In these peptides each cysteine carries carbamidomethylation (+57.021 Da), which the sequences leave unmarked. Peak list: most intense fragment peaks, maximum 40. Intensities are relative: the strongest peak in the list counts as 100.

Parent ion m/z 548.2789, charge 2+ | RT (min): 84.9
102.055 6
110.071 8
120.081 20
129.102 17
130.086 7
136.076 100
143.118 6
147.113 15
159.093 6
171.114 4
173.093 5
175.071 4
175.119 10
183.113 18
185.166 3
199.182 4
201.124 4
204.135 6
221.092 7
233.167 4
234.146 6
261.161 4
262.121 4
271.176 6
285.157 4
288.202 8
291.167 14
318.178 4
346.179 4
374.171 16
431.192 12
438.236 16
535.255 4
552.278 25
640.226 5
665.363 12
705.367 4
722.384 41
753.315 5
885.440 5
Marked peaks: 147.113 (y1), 234.146 (y2), 291.167 (y3), 438.236 (y4), 552.278 (y5), 665.363 (y6), 722.384 (y7), 885.440 (y8), 374.171 (b3), 431.192 (b4), 129.102 (y1-H2O), 130.086 (y1-NH3), 535.255 (y5-NH3), 183.113 (a2), 346.179 (a3), 143.118 (int. GL-CO), 171.114 (int. GL), 221.092 (int. YG), 262.121 (int. NF), 285.157 (int. GLN), 120.081 (imm(F)), 136.076 (imm(Y))
Sequence: [Gln->pyro-Glu]-QVYGLNFGSK
Est. probability: 99%
Alternative assignments: n/a
Formula: C51H74N12O15 | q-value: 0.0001 | Residues the ladder does not order: Q1-V2

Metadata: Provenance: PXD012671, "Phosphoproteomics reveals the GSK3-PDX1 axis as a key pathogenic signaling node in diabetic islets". Species in the dataset: Homo sapiens and Mus musculus. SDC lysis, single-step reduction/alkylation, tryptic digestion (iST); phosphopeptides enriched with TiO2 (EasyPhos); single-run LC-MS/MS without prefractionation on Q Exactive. Recorded for this sample: material: pancreatic islets. Peptides were produced with trypsin as the protease. Instrument used: Q Exactive. Fragmentation used: HCD.